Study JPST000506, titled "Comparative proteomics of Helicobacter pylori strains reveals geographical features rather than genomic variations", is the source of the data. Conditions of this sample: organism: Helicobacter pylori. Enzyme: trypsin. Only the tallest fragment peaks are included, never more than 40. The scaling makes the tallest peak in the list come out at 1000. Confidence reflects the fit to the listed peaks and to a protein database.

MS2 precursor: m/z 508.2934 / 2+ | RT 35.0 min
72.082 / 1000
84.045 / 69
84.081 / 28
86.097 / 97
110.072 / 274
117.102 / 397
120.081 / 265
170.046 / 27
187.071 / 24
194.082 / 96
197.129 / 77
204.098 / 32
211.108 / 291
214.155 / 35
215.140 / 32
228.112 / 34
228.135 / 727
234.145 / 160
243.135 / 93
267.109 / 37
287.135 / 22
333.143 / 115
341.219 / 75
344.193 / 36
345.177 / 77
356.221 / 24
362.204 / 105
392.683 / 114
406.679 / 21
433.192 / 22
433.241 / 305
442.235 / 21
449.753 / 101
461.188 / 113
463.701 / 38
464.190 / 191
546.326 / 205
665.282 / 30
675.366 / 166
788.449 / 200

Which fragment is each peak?
72.082 (imm(V)), 228.135 (b2+), 433.241 (y4+), 211.108 (b2-NH3+), 546.326 (y5+), 788.449 (y7+), 675.366 (y6+), 234.145 (y2+), 362.204 (y3+), 449.753 (y8-H2O++), 86.097 (imm(L/I)), 243.135 (int. LE), 345.177 (y3-NH3+), 341.219 (b3+), 84.045 (imm(E-H2O)), 344.193 (y3-H2O+), 215.140 (int. LE-CO), 84.081 (imm(K-NH3)), 356.221 (int. LEI), 287.135 (int. AQS)

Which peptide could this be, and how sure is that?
{"VQLEIAQSK": "99%"}

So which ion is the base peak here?
The ion imm(V) accounts for m/z 72.082: the immonium ion of valine.

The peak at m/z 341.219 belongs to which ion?
m/z 341.219 is due to b3+, that is, the first 3 residues (VQL), charge 1+.

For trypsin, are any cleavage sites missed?
Count: 0.